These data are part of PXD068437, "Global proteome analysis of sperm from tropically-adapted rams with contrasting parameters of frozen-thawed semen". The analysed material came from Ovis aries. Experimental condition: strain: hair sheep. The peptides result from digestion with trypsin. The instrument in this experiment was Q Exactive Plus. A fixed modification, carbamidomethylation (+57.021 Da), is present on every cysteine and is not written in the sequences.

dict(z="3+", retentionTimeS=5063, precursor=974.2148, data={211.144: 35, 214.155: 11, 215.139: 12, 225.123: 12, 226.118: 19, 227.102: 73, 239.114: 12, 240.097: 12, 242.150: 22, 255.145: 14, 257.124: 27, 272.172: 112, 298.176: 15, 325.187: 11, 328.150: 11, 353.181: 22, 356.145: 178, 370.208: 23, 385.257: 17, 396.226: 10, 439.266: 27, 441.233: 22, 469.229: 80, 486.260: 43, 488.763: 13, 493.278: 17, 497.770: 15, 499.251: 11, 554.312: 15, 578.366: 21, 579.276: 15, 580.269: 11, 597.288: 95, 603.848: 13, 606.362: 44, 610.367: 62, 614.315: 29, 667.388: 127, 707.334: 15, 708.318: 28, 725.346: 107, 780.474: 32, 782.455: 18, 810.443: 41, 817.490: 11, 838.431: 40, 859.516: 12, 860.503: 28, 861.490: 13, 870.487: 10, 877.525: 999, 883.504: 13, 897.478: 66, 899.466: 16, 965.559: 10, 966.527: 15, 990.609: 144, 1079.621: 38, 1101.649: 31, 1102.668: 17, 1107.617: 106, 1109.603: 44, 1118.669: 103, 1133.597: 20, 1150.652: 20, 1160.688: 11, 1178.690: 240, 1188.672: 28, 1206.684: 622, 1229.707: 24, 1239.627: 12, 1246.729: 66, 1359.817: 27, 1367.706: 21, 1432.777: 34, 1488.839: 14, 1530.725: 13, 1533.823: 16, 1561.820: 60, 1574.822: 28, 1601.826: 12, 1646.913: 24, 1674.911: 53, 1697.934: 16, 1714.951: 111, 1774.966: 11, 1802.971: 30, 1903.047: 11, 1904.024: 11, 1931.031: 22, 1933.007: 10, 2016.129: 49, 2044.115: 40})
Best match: ELSRPQVSPLVPEELQQIPLGPQIPR
ID confidence: near certain, 99%
Elemental formula: C131H218N36O39
Precursor error: +1.5 ppm
Bond coverage: 16 of 25
Fragment annotation: y2 272.172 | y3 385.257 | y5 610.367 | y6 667.388 | y7 780.474 | y8 877.525 | y8(2+) 439.266 | y9 990.609 | y10 1118.669 | y11 1246.729 | y12 1359.817 | y13 1488.839 | y15 1714.951 | b7 810.443 | b8 897.478 | b9(2+) 497.770 | b10 1107.617 | b10(2+) 554.312 | b11 1206.684 | b11(2+) 603.848 | b13 1432.777 | b14 1561.820 | b15 1674.911 | b16 1802.971 | b17 1931.031 | b18 2044.115 | y2-NH3 255.145 | y8-NH3 860.503 | y10-NH3 1101.649 | y11-NH3 1229.707 | y15-NH3 1697.934 | b2-H2O 225.123 | b9-H2O(2+) 488.763 | b11-H2O 1188.672 | a2 215.139 | a7 782.455 | a10 1079.621 | a11 1178.690 | a14 1533.823 | a15 1646.913 | a16 1774.966 | PL internal 211.144 | LQ-CO internal 214.155 | PQ internal 226.118 | PE internal 227.102 | LQ internal 242.150 | QQ internal 257.124 | SPL internal 298.176 | PQV internal 325.187 | PEE internal 356.145 | LQQ internal 370.208 | LGPQ internal 396.226 | PEEL internal 469.229 | PLGPQ internal 493.278 | ELQQ internal 499.251 | PEELQ internal 597.288 | PLGPQI internal 606.362 | PEELQQ internal 725.346